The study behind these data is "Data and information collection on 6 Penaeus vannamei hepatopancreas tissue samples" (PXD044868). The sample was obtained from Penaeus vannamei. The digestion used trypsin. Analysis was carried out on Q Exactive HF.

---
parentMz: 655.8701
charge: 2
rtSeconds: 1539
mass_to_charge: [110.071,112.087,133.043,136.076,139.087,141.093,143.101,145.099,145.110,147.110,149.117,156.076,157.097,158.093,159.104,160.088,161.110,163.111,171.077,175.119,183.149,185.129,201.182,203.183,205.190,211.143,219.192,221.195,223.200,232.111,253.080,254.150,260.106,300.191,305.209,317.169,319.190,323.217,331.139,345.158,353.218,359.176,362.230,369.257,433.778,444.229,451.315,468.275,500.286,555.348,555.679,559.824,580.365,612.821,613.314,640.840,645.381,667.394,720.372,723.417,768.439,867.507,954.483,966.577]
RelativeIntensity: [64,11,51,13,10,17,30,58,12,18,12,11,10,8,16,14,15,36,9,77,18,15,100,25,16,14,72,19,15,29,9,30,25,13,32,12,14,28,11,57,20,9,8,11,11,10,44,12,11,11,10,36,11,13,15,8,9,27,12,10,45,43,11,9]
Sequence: LAC[Carbamidomethyl]VVTSEK[iTRAQ8plex] (99%)
Modified residues: carbamidomethylation on C3 and an iTRAQ 8-plex tag on K9
Intensity explained: 22%
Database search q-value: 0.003
Organism: Penaeus vannamei
Observed mass: 1309.726 Da
Order taken from the database: L1-A2
Peak annotations:
451.315 y_1
580.365 y_2
667.394 y_3
768.439 y_4
867.507 y_5
966.577 y_6
185.129 b_2
345.158 b_3
444.229 b_4
317.169 a_3
133.043 Imm-C(cam)